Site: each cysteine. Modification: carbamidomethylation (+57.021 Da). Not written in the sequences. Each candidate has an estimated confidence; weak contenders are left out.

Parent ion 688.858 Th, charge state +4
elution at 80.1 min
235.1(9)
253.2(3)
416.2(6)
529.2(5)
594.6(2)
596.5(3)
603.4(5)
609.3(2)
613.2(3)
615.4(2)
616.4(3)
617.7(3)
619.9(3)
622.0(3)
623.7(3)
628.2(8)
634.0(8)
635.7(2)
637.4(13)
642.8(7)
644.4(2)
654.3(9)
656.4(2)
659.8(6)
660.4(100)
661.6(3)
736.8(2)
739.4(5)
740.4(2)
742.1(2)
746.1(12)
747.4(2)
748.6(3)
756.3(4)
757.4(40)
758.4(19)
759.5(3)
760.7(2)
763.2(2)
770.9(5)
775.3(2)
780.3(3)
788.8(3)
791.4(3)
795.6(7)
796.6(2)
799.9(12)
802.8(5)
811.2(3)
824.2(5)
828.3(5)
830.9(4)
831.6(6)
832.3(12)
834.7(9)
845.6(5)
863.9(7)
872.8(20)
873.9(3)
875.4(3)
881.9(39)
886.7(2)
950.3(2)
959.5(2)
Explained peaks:
ion	m/z
y13(2+)	746.1
y14(2+)	795.6
y15(2+)	830.9
y16(2+)	881.9
y17(3+)	634.0
b3	416.2
b4	529.2
b6	757.4
b12(2+)	660.4
b2-H2O	235.1
b6-H2O	739.4
y16-H2O(2+) or y16-NH3(2+)	872.8
b6-H2O M+1	740.4
b6 M+1	758.4
Peptide: DHYIIDPHTAVGVETGLRCLEKTK (probable, 90%)
Mods: only the fixed ones; Molecular formula: C120H194N34O38S; Calculated mass: 2751.4014 Da; Backbone bonds with an ion: 9 of 23; Source protein: Threonine synthase (thrc, Q42598); Position in protein: 415-438; Species: Schizosaccharomyces pombe

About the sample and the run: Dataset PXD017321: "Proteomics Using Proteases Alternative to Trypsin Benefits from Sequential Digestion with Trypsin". The biological material was derived from Schizosaccharomyces pombe OY26. Experimental condition: strain: oy26; material: whole cell lysate; extract: in-gel digest with AspN. The proteins were cleaved with Asp-N. The fragmentation method was CID, and the measurements were made on LTQ Orbitrap Elite. Fragment m/z values are accurate only to about 0.5.